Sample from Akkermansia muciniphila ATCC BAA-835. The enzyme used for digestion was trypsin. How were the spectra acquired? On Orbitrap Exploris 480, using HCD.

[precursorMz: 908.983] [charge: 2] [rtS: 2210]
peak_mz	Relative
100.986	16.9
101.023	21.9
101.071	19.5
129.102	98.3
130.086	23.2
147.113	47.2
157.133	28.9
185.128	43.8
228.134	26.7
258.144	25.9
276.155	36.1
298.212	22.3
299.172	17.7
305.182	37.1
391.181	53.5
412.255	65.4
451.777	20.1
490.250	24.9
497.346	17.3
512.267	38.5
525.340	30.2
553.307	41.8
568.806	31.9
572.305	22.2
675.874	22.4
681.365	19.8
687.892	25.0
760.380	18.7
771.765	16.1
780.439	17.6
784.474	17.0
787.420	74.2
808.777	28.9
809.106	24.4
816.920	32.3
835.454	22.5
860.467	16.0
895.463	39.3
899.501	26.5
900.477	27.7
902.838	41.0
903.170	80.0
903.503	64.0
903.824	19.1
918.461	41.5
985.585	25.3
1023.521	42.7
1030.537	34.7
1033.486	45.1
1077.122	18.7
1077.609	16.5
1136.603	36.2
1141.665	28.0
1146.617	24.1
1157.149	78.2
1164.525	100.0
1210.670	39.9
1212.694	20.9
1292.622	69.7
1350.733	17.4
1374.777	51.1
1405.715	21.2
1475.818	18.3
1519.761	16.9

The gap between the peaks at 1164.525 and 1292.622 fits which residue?
gap=128.097; residue=lysine (K); residue mass=128.095

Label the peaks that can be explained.
* 129.10 = y1-H2O
* 130.09 = y1-NH3
* 147.11 = y1
* 157.13 = a2
* 185.13 = b2
* 228.13 = int LN
* 258.14 = y2-H2O
* 276.16 = y2
* 298.21 = b3
* 391.18 = y3
* 412.26 = b4
* 490.25 = y4
* 497.35 = a5
* 525.34 = b5
* 760.38 = y13^2+
* 784.47 = b7
* 787.42 = y7
* 816.92 = y14^2+
* 899.50 = b8
* 918.46 = y8
* 1030.54 = b9
* 1033.49 = y9
* 1164.53 = y10
* 1292.62 = y11
* 1405.72 = y12
* 1519.76 = y13

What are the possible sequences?
ALLNLKMDMPSLVDEK
Match confidence: near certain
Likely interfering peptide: RIPADQVDQLLTPIFDREAIKSAK, 3+, precursor 908.84. Ions: y3 305.18, b5 553.31, b6 681.37, b7 780.44, b8 895.46, b9 1023.52, b10 1136.60, b12 1350.73, y12 1374.78, y13 1475.82